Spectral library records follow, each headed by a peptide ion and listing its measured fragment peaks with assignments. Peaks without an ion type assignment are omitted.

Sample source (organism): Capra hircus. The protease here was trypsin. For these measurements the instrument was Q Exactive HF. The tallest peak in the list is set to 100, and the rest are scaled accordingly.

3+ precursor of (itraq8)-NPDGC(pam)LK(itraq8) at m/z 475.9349
    270.108=8 (int PDG)
    305.208=10 (intact tag)
    391.255=8 (a1)
    419.251=100 (b1)
    451.314=53 (y1)
    516.301=2 (b2)
    564.400=16 (y2)
    631.332=8 (b3)
    688.353=9 (b4)
    795.466=3 (y4)
Certainty: 0.90

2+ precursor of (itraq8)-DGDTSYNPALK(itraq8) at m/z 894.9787
    136.076=25 (Imm-Y)
    141.103=15 (int PA-CO)
    169.097=18 (int PA)
    305.210=16 (intact tag)
    420.236=99 (b1)
    451.318=58 (y1)
    477.260=16 (b2)
    564.291=19 (a3)
    564.402=21 (y2)
    592.284=24 (b3)
    732.493=34 (y4)
    762.352=12 (b5-H2O)
    780.367=85 (b5)
    943.430=38 (b6)
    1029.475=13 (a7)
    1057.469=100 (b7)
    1154.521=11 (b8)
Certainty: 0.99

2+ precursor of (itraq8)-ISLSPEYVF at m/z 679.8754
    102.055=2 (Imm-E)
    136.076=100 (Imm-Y)
    157.097=2 (int SP-CO)
    166.086=12 (y1)
    185.092=3 (int SP)
    199.108=8 (int PE-CO)
    227.102=23 (int PE)
    235.144=8 (int YV-CO)
    263.139=2 (int YV)
    265.154=7 (y2)
    305.208=8 (intact tag)
    314.135=4 (int SPE)
    390.166=6 (int PEY)
    390.297=5 (a1)
    418.292=38 (b1)
    477.327=2 (a2)
    487.317=9 (b2-H2O)
    505.324=19 (b2)
    590.412=6 (a3)
    600.398=11 (b3-H2O)
    618.408=19 (b3)
    677.446=5 (a4)
    687.430=23 (b4-H2O)
    705.440=40 (b4)
    802.492=2 (b5)
    903.540=12 (a6)
    931.535=46 (b6)
    1066.603=6 (a7)
    1094.597=4 (b7)
Certainty: 0.99

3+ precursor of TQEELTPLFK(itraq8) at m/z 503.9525
    101.071=9 (Imm-Q)
    102.055=8 (Imm-E)
    183.149=62 (int PL-CO)
    211.144=22 (int PL)
    212.103=8 (b2-H2O)
    213.087=8 (b2-NH3)
    230.114=53 (b2)
    231.095=7 (int EE-CO)
    241.082=19 (int EE-H2O)
    258.108=13 (int QE)
    259.092=21 (int EE)
    299.693=5 (y2++)
    312.191=5 (int LTP)
    341.147=6 (b3-H2O)
    342.128=9 (b3-NH3)
    354.166=7 (int EEL-H2O)
    359.156=27 (b3)
    369.139=7 (int QEE-H2O)
    372.176=9 (int EEL)
    387.151=11 (int QEE)
    451.313=100 (y1)
    460.203=5 (a4)
    470.187=9 (b4-H2O)
    471.176=5 (b4-NH3)
    488.199=28 (b4)
    583.270=6 (b5-H2O)
    598.382=84 (y2)
    601.282=8 (b5)
    684.324=11 (b6-H2O)
    702.325=7 (b6)
    711.465=14 (y3)
    808.521=6 (y4)
Certainty: 0.99

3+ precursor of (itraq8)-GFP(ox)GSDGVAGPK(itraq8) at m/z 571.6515
    127.087=22 (int GP-CO)
    129.103=11 (int GV-CO)
    145.061=10 (int GS)
    155.082=11 (int GP)
    157.098=9 (int GV)
    171.077=12 (int P(ox)G)
    274.688=89 (y2++)
    303.198=12 (y3++)
    305.209=15 (intact tag)
    362.230=55 (b1)
    430.158=10 (int P(ox)GSDG)
    451.314=80 (y1)
    481.305=51 (a2)
    509.299=100 (b2)
    548.367=41 (y2)
    605.392=34 (y3)
    622.351=5 (b3)
    676.424=25 (y4)
    679.364=12 (b4)
    748.392=7 (b5-H2O)
    766.405=12 (b5)
    881.433=9 (b6)
    910.458=10 (a7)
    920.440=8 (b7-H2O)
    938.451=45 (b7)
    1037.525=5 (b8)
Certainty: 0.90